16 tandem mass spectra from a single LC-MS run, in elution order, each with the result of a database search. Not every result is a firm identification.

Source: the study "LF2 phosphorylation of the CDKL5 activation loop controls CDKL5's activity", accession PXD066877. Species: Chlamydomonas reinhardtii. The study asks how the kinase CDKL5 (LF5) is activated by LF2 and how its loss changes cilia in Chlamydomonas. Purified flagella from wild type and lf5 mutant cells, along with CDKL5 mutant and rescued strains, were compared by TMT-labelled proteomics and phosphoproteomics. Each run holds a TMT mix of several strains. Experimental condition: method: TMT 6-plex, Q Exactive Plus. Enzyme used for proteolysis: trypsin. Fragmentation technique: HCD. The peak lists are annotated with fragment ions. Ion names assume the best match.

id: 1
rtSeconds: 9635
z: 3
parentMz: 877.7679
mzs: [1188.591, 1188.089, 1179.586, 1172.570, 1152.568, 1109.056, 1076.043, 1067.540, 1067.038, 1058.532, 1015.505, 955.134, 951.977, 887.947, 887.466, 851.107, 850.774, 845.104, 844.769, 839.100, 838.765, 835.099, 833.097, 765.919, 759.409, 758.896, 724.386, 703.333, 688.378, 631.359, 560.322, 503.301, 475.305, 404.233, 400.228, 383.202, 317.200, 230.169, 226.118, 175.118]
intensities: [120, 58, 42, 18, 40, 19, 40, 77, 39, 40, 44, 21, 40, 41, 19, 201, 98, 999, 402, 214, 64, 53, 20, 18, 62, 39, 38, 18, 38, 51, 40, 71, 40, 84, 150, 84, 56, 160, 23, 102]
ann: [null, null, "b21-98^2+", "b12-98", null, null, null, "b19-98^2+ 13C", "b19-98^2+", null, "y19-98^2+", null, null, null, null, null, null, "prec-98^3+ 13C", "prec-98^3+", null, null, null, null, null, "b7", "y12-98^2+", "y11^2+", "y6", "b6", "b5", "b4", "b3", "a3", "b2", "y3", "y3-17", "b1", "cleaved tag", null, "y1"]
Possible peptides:
#1 [TMT6plex]-SSVGAGAGAES[Phospho]SK[TMT6plex]TQASSEPQR with an M+1 precursor (prob. 85%)
#2 [TMT6plex]-SSVGAGAGAESS[Phospho]K[TMT6plex]TQASSEPQR with an M+1 precursor (prob. 10%)
Too few site-determining ions to place the modification firmly.

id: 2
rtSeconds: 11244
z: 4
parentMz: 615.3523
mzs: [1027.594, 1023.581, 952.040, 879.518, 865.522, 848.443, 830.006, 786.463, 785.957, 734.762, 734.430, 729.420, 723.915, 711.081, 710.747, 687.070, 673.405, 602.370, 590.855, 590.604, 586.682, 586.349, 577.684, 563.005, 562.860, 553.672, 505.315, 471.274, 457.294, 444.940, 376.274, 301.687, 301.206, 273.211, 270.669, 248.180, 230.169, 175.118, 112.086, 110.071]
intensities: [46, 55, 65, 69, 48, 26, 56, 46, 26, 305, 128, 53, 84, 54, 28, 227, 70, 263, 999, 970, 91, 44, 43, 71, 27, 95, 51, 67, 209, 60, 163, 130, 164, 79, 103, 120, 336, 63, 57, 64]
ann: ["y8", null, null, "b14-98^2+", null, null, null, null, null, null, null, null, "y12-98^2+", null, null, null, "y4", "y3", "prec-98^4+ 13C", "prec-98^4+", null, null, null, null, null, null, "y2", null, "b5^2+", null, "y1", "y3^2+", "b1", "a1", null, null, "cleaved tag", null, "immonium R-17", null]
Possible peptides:
#1 [TMT6plex]-APASK[TMT6plex]PPS[Phospho]RPASVAPEK[TMT6plex] with an M+1 precursor (prob. 75%)
#2 [TMT6plex]-APASK[TMT6plex]PPSRPAS[Phospho]VAPEK[TMT6plex] with an M+1 precursor (prob. 15%)
Too few site-determining ions to place the modification firmly.

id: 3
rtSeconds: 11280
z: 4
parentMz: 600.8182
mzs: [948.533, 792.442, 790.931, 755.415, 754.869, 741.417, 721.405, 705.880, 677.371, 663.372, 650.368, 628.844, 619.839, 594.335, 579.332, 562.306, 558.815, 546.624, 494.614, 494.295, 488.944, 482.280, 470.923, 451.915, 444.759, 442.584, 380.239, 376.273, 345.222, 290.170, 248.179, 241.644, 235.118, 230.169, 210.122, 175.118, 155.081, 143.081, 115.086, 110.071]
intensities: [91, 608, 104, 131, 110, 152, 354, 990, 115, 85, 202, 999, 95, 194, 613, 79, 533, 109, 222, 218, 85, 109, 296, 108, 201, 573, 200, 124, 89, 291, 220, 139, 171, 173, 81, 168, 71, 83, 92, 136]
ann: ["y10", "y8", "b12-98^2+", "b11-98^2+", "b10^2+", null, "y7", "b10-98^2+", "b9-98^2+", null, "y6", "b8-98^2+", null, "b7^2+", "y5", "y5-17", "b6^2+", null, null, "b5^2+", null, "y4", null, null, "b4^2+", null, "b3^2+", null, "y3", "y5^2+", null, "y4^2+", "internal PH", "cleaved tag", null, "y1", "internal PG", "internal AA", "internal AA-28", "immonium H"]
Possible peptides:
#1 [TMT6plex]-GK[TMT6plex]DEVEAS[Phospho]PGVAAAPHAVR with an M+1 precursor (prob. 99%)

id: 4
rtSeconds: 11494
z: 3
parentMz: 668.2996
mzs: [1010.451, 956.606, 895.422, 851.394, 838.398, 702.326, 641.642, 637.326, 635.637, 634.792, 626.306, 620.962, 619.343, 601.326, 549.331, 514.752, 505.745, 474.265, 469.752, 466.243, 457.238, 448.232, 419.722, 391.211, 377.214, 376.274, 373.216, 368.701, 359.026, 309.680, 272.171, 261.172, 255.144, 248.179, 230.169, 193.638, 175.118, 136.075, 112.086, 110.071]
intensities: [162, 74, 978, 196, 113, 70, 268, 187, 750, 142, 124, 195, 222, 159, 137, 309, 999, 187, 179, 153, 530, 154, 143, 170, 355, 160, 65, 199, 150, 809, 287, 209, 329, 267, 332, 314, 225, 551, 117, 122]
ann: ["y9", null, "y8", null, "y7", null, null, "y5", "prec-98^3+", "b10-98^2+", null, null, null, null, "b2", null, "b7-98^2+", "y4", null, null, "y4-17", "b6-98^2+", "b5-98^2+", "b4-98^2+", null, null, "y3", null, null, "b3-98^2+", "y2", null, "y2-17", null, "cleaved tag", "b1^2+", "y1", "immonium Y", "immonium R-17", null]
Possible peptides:
#1 [TMT6plex]-RYS[Phospho]YGGN[Deamidated]GSNYTTPR (prob. 90%)

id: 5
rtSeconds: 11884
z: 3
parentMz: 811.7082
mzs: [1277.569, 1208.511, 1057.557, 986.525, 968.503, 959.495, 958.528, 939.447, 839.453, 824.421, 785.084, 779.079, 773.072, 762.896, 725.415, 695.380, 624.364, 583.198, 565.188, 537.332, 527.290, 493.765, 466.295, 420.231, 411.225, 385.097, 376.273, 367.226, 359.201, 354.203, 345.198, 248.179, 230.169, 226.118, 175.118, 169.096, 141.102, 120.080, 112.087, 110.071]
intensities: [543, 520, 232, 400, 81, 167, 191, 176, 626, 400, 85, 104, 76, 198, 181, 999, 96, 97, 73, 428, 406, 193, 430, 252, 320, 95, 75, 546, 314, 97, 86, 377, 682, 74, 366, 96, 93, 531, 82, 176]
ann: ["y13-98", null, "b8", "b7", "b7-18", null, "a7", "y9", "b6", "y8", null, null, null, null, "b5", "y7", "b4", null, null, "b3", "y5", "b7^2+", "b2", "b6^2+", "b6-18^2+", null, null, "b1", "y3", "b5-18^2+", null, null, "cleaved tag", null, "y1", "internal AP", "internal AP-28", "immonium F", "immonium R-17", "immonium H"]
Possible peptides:
#1 [TMT6plex]-HVASTNFAPS[Phospho]GDDEPAPAPSR with an M+1 precursor (prob. 99%)

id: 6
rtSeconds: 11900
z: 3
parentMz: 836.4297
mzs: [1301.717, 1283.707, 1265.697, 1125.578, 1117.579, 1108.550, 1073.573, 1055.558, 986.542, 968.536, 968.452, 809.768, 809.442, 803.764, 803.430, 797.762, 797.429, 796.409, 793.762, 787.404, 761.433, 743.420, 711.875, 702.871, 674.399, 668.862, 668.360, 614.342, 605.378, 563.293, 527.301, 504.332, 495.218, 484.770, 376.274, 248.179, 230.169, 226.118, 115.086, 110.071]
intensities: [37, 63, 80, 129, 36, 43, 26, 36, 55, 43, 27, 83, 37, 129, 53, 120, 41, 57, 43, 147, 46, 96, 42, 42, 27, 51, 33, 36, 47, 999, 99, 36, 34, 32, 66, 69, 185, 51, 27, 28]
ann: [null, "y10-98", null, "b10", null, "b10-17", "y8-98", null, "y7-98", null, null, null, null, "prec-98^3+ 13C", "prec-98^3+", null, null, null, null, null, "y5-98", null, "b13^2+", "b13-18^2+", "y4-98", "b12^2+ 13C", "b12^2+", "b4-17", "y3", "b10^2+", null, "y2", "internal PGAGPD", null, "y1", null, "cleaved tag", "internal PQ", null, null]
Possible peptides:
#1 [TMT6plex]-SSARPGAGPDPLSPQSS[Phospho]TQK[TMT6plex] with an M+1 precursor (prob. 60%)
#2 [TMT6plex]-SSARPGAGPDPLSPQS[Phospho]STQK[TMT6plex] with an M+1 precursor (prob. 25%)
Too few site-determining ions to place the modification firmly.

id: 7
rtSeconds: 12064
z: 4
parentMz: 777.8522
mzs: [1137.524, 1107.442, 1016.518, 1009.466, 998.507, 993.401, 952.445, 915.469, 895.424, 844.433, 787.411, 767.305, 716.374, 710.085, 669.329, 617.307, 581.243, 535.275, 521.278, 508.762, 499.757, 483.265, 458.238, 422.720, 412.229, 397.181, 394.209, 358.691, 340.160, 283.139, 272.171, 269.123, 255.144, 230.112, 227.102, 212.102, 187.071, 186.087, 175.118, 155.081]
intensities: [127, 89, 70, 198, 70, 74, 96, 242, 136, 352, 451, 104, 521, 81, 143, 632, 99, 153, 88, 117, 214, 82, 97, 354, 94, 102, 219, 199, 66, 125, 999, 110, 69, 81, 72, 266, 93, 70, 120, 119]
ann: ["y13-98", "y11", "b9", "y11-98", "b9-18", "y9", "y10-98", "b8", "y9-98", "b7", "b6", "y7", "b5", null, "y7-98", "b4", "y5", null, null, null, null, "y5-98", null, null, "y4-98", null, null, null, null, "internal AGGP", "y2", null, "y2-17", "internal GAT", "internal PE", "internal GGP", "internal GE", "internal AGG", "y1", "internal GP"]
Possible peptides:
#1 [TMT6plex]-NASDVAGATAGGAGAGTGAGEGAGGPEGEAGT[Phospho]PR with an M+1 precursor (prob. 90%)

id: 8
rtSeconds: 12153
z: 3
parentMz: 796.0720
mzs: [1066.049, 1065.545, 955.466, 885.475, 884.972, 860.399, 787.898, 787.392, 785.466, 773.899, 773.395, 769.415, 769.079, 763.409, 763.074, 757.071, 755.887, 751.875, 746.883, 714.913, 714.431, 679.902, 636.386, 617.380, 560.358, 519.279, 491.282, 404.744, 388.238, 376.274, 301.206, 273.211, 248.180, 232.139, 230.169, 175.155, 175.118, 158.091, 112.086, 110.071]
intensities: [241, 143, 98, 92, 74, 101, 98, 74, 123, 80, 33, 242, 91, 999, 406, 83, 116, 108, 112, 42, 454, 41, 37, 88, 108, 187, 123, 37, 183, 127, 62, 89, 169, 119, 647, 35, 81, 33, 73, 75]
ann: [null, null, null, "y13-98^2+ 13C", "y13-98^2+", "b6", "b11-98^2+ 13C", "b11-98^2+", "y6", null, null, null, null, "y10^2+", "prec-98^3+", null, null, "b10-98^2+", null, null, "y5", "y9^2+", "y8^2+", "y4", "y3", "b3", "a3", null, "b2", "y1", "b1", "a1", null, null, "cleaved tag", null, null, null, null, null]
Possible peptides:
#1 [TMT6plex]-ASMPEDS[Phospho]SK[TMT6plex]EAPGPSK[TMT6plex] with an M+1 precursor (prob. 75%)
#2 [TMT6plex]-ASMPEDSS[Phospho]K[TMT6plex]EAPGPSK[TMT6plex] with an M+1 precursor (prob. 25%)
Too few site-determining ions to place the modification firmly.

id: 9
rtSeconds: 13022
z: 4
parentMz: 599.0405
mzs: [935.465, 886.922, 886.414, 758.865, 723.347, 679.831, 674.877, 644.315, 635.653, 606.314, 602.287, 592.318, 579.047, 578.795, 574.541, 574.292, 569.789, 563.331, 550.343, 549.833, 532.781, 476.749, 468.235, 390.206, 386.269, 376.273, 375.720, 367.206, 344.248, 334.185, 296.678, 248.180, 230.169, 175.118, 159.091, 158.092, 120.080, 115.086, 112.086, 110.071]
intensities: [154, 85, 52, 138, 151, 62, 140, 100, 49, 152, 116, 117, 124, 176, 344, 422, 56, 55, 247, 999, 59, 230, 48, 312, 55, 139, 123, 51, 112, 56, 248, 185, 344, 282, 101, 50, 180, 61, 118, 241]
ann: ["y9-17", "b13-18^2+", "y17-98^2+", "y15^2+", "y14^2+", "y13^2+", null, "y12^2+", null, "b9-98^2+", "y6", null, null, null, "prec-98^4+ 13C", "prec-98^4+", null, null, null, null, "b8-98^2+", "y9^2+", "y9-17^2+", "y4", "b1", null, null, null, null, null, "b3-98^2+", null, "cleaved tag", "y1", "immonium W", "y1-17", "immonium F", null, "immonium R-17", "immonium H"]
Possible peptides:
#1 [TMT6plex]-RHS[Phospho]WASAGFMPPRPDSAGR with an M+1 precursor (prob. 95%)

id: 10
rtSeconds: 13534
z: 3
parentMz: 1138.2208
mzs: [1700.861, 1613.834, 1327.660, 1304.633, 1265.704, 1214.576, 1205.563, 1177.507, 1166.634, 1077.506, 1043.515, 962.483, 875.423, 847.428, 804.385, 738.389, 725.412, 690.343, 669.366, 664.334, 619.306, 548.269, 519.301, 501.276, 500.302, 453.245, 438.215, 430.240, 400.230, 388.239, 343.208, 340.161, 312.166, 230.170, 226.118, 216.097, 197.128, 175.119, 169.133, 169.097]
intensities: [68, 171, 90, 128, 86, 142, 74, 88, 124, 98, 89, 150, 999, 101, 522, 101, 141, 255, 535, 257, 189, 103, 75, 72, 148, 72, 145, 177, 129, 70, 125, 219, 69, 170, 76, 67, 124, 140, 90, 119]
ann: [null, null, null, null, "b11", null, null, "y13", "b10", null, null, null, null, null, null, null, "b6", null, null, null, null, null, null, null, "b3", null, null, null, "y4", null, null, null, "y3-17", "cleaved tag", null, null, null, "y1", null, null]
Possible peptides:
#1 [TMT6plex]-AAQPGALQAEVPEASGEAGAEAGTGSGSESDAGPR with an M+1 precursor (prob. 60%)

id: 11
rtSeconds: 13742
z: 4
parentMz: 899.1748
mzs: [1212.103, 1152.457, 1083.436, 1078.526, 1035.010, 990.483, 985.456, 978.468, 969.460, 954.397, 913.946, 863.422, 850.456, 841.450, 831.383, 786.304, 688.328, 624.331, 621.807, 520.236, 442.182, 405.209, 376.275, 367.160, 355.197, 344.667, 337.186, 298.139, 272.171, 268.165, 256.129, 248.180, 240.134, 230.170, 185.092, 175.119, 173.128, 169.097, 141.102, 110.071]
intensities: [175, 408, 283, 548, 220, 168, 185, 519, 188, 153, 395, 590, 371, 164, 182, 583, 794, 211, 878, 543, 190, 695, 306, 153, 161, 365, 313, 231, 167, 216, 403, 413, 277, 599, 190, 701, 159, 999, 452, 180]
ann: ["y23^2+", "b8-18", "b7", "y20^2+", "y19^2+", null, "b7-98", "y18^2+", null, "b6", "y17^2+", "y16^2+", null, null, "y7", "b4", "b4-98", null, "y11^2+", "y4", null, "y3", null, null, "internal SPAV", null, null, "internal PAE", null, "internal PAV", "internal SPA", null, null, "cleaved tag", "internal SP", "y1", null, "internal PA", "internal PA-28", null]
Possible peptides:
#1 [TMT6plex]-M[Oxidation]QS[Phospho]NPAESPAVSIETPASLDSAPRPVDDTER with an M+1 precursor (prob. 90%)

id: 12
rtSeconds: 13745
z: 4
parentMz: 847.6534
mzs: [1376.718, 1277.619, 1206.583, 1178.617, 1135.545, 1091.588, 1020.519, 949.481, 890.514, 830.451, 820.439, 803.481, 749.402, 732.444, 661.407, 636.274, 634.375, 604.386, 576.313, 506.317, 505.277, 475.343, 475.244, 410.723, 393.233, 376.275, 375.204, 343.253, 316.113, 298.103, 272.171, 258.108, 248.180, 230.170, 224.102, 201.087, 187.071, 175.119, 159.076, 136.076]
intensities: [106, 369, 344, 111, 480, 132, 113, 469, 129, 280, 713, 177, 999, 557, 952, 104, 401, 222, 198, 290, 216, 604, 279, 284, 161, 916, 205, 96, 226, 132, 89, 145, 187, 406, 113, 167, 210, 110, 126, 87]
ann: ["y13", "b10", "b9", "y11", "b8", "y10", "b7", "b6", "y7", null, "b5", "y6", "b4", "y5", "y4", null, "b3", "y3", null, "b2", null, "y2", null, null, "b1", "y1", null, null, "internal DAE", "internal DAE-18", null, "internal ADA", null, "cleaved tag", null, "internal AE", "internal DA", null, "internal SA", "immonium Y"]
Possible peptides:
#1 [TMT6plex]-YLQDAEADAAPSGPGNGS[Phospho]PTSGGSSAAGEVK[TMT6plex] with an M+1 precursor (prob. 75%)
#2 [TMT6plex]-YLQDAEADAAPS[Phospho]GPGNGSPTSGGSSAAGEVK[TMT6plex] with an M+1 precursor (prob. 20%)
Too few site-determining ions to place the modification firmly.

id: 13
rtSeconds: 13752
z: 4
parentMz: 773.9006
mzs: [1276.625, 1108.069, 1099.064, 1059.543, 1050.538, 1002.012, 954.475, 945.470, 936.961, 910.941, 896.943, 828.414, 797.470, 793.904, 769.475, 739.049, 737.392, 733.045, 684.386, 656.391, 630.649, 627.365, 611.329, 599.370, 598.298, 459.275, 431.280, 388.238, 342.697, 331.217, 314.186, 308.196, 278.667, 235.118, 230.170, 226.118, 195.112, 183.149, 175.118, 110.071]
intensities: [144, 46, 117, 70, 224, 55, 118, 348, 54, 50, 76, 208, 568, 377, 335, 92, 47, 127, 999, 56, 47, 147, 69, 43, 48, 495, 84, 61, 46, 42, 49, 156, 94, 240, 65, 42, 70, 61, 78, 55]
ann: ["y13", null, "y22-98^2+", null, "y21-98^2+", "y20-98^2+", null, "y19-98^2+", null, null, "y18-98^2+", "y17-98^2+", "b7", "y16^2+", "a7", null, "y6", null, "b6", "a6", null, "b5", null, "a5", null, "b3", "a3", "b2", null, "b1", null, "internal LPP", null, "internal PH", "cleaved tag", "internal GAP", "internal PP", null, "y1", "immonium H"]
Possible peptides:
#1 [TMT6plex]-TGAPAGLPPLPHS[Phospho]PGRPGAGAGENTLFSR with an M+1 precursor (prob. 99%)

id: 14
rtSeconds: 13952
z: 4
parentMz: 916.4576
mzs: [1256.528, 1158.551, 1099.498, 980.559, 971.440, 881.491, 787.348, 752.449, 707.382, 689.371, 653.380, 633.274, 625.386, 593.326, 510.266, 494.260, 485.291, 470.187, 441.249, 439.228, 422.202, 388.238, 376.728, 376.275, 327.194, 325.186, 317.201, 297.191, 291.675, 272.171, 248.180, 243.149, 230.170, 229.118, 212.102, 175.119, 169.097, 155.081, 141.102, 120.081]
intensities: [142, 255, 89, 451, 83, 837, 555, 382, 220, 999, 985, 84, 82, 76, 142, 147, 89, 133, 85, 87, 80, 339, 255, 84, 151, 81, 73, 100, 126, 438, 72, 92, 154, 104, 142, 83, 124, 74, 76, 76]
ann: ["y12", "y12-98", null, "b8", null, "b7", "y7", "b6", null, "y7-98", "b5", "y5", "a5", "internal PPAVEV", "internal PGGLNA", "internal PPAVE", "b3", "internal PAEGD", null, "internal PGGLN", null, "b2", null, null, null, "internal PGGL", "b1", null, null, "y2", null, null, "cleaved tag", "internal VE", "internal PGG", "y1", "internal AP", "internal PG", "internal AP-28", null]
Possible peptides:
#1 [TMT6plex]-SAPPAVEVPGGLNATSGTDQLLTPAEGDPGPPS[Phospho]PR with an M+1 precursor (prob. 85%)

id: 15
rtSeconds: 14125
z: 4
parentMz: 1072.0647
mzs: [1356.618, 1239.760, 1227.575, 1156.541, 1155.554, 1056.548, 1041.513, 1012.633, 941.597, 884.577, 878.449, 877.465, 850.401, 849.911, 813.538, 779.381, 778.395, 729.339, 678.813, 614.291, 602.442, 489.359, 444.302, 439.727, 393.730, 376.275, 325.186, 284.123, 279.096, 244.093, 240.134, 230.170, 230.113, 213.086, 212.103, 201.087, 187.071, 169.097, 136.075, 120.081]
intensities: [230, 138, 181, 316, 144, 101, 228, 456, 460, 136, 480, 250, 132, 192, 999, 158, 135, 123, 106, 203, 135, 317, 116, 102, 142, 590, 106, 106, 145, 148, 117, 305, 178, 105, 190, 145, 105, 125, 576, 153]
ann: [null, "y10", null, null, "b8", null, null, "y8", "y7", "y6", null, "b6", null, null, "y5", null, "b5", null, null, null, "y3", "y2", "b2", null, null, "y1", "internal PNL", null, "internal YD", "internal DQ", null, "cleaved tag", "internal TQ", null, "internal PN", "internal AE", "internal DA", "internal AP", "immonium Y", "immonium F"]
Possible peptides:
#1 [TMT6plex]-TISSC[Carbamidomethyl]VYDAETQLVTATVDQFAAGDAVNIAGAPNLLK[TMT6plex] with an M+3 precursor (prob. 70%)
#2 [TMT6plex]-TISSC[Carbamidomethyl]VYDAETQ[Deamidated]LVTATVDQFAAGDAVNIAGAPNLLK[TMT6plex] with an M+2 precursor (prob. 15%)
The 1 Da shift has two readings: isotope or deamidation.

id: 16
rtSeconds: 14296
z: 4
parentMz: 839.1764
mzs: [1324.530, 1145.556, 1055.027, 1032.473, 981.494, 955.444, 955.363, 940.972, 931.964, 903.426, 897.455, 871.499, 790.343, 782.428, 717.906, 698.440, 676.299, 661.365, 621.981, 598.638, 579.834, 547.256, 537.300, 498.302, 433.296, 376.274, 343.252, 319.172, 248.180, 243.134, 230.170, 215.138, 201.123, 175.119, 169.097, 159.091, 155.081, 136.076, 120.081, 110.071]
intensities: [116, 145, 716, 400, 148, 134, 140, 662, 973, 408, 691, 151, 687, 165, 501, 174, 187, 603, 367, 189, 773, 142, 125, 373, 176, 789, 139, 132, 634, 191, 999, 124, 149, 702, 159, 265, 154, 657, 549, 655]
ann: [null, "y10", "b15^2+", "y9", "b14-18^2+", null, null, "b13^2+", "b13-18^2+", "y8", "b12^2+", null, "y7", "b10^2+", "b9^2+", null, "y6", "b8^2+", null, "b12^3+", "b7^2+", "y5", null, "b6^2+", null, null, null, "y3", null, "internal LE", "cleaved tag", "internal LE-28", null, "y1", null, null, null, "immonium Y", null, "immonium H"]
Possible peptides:
#1 [TMT6plex]-RPYVLHYYLEDDSVEVLEINENNSGR with an M+1 precursor (prob. 99%)